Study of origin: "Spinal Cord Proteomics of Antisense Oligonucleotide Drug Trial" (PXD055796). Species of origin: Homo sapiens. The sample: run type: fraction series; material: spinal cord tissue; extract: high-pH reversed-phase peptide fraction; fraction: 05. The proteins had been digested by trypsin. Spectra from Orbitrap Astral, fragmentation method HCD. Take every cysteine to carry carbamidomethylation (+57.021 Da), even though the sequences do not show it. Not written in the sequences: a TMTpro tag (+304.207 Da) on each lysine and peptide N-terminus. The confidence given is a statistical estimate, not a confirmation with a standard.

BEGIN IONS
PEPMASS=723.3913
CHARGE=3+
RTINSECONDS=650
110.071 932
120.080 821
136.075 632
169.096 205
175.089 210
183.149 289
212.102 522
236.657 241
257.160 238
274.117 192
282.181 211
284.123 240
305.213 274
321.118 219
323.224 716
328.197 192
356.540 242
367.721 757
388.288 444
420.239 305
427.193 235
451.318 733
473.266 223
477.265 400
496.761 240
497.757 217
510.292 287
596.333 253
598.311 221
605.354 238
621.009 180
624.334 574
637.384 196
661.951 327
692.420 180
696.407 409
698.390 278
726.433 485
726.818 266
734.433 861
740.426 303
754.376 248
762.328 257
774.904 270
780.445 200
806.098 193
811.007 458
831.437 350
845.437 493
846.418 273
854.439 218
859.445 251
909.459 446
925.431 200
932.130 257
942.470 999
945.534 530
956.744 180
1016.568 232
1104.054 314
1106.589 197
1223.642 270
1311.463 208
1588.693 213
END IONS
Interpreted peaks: [(120.080, "imm(F)"), (282.181, "int PLA"), (284.123, "int PAD"), (305.213, "intact tag"), (367.721, "y(4)(2+)"), (420.239, "b(1)"), (451.318, "y(1)"), (473.266, "y(6)(2+)"), (477.265, "b(2)"), (596.333, "a(3)"), (605.354, "y(9)-NH3(2+)"), (624.334, "b(3)"), (637.384, "y(3)"), (734.433, "y(4)"), (831.437, "y(5)-NH3"), (925.431, "b(6)-NH3"), (942.470, "b(6)"), (945.534, "y(6)"), (1016.568, "y(7)"), (1223.642, "b(9)")]
Peptide matches:
1. DGFFGNPLAPNPADK - 99%
PTMs: only the fixed ones | Calculated mass: 2167.1559 Da | Intensity explained: 39% | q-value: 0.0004 | Protein's organism: Homo sapiens | Measured neutral mass: 2167.152 Da